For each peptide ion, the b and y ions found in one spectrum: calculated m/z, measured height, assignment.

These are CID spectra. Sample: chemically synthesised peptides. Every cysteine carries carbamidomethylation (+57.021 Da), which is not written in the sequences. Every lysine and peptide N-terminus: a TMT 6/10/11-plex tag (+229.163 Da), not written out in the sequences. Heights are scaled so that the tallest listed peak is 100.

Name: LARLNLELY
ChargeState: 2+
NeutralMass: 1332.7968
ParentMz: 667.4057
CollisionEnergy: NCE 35
ions:
  - [295.17, 3, "y2+"]
  - [343.25, 5, "b1+"]
  - [399.26, 5, "b5++"]
  - [414.29, 1, "b2+"]
  - [455.81, 22, "b6++"]
  - [496.28, 1, "y8++"]
  - [520.33, 73, "b7++"]
  - [570.39, 2, "b3+"]
  - [576.87, 100, "b8++"]
  - [651.33, 1, "y5+"]
  - [797.52, 2, "b5+"]
  - [910.60, 5, "b6+"]
  - [920.52, 1, "y7+"]
  - [991.56, 7, "y8+"]
  - [1039.65, 10, "b7+"]
  - [1152.73, 3, "b8+"]

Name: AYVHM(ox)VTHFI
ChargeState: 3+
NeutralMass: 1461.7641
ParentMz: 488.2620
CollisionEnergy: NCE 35
ions:
  - [279.17, 13, "y2+"]
  - [350.70, 23, "b4++"]
  - [382.19, 3, "y6++"]
  - [416.23, 4, "y3+"]
  - [424.22, 15, "b5++"]
  - [450.72, 100, "y7++"]
  - [464.27, 4, "b2+"]
  - [473.75, 25, "b6++"]
  - [517.28, 3, "y4+"]
  - [524.28, 6, "b7++"]
  - [563.34, 17, "b3+"]
  - [592.81, 82, "b8++"]
  - [616.35, 7, "y5+"]
  - [666.34, 11, "b9++"]
  - [700.40, 3, "b4+"]
  - [763.38, 10, "y6+"]

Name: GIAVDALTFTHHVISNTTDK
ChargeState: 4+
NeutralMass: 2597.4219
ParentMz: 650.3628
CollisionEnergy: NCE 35
ions:
  - [296.68, 4, "y3++"]
  - [347.20, 1, "y4++"]
  - [376.28, 40, "y1+"]
  - [400.28, 1, "b2+"]
  - [447.74, 4, "y6++"]
  - [471.31, 5, "b3+"]
  - [491.30, 78, "y2+"]
  - [498.28, 8, "b12+++"]
  - [504.28, 4, "y7++"]
  - [531.30, 55, "b13+++"]
  - [543.62, 1, "y12+++"]
  - [553.82, 3, "y8++"]
  - [568.99, 82, "b14+++"]
  - [570.38, 9, "b4+"]
  - [577.31, 4, "y13+++"]
  - [592.35, 100, "y3+"]
  - [598.00, 28, "b15+++"]
  - [615.00, 4, "y14+++"]
  - [622.35, 5, "y9++"]
  - [636.02, 38, "b16+++"]
  - [638.68, 6, "y15+++"]
  - [669.70, 85, "b17+++"]
  - [677.02, 4, "y16+++"]
  - [678.38, 5, "b11++"]
  - [685.41, 33, "b5+"]
  - [690.88, 29, "y10++"]
  - [693.40, 19, "y4+"]
  - [703.38, 17, "b18+++"]
  - [733.73, 5, "y18+++"]
  - [741.40, 22, "y11++"]
  - [746.91, 37, "b12++"]
  - [756.45, 29, "b6+"]
  - [796.44, 64, "b13++"]
  - [807.44, 14, "y5+"]
  - [814.93, 19, "y12++"]
  - [852.99, 85, "b14++"]
  - [865.46, 23, "y13++"]
  - [869.53, 9, "b7+"]
  - [894.47, 22, "y6+"]
  - [896.50, 19, "b15++"]
  - [922.00, 4, "y14++"]
  - [953.52, 28, "b16++"]
  - [957.52, 1, "y15++"]
  - [970.58, 4, "b8+"]
  - [1004.05, 3, "b17++"]
  - [1007.56, 4, "y7+"]

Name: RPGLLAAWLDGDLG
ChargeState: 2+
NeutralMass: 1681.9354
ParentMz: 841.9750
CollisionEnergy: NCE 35
ions:
  - [386.27, 3, "b1+"]
  - [454.80, 2, "b7++"]
  - [547.84, 5, "b8++"]
  - [604.38, 7, "b9++"]
  - [653.43, 5, "b4+"]
  - [661.89, 98, "b10++"]
  - [690.40, 3, "b11++"]
  - [747.92, 100, "b12++"]
  - [766.51, 10, "b5+"]
  - [775.36, 2, "y7+"]
  - [804.46, 18, "b13++"]
  - [908.59, 6, "b7+"]
  - [1094.67, 4, "b8+"]
  - [1207.75, 2, "b9+"]
  - [1297.68, 2, "y13+"]
  - [1322.78, 1, "b10+"]

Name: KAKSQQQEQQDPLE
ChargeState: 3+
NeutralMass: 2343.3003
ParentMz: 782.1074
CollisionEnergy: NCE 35
ions:
  - [358.20, 6, "y3+"]
  - [473.22, 3, "y4+"]
  - [508.37, 2, "b3++"]
  - [587.43, 2, "b1+"]
  - [615.91, 5, "b5++"]
  - [679.94, 6, "b6++"]
  - [729.34, 2, "y6+"]
  - [743.97, 8, "b7++"]
  - [808.49, 11, "b8++"]
  - [858.38, 2, "y7+"]
  - [872.52, 12, "b9++"]
  - [936.55, 14, "b10++"]
  - [986.44, 2, "y8+"]
  - [994.06, 100, "b11++"]
  - [1099.13, 2, "b13++"]

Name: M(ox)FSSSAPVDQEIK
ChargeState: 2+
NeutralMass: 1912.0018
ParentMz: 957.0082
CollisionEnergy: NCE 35
ions:
  - [376.28, 25, "y1+"]
  - [377.21, 12, "b1+"]
  - [489.36, 12, "y2+"]
  - [746.46, 100, "y4+"]
  - [785.37, 12, "b5+"]
  - [856.41, 38, "b6+"]
  - [861.49, 12, "y5+"]
  - [1057.61, 75, "y7+"]
  - [1128.65, 12, "y8+"]
  - [1167.56, 62, "b9+"]
  - [1215.68, 12, "y9+"]
  - [1536.81, 12, "y12+"]
  - [1537.74, 25, "b12+"]

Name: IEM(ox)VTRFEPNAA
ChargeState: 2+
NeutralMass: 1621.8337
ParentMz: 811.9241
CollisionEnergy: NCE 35
ions:
  - [343.25, 22, "b1+"]
  - [372.19, 39, "y4+"]
  - [402.70, 2, "y7++"]
  - [472.30, 41, "b2+"]
  - [488.28, 10, "b6++"]
  - [501.23, 2, "y5+"]
  - [502.76, 8, "y9++"]
  - [561.81, 11, "b7++"]
  - [576.28, 3, "y10++"]
  - [619.33, 2, "b3+"]
  - [626.33, 100, "b8++"]
  - [640.80, 9, "y11++"]
  - [648.30, 6, "y6+"]
  - [674.86, 8, "b9++"]
  - [718.40, 19, "b4+"]
  - [731.88, 52, "b10++"]
  - [767.40, 80, "b11++"]
  - [804.40, 49, "y7+"]
  - [819.45, 2, "b5+"]
  - [905.45, 13, "y8+"]
  - [975.55, 11, "b6+"]
  - [1004.52, 8, "y9+"]
  - [1122.62, 3, "b7+"]
  - [1151.55, 15, "y10+"]
  - [1251.66, 37, "b8+"]
  - [1280.59, 22, "y11+"]
  - [1348.71, 3, "b9+"]

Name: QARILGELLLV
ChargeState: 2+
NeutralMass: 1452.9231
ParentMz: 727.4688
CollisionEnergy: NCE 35
ions:
  - [231.17, 1, "y2+"]
  - [406.27, 1, "b5++"]
  - [499.30, 14, "b7++"]
  - [555.85, 24, "b8++"]
  - [585.37, 1, "b3+"]
  - [612.39, 66, "b9++"]
  - [668.93, 100, "b10++"]
  - [698.45, 8, "b4+"]
  - [811.54, 2, "b5+"]
  - [997.60, 4, "b7+"]
  - [1096.71, 1, "y10+"]
  - [1110.68, 5, "b8+"]
  - [1223.77, 8, "b9+"]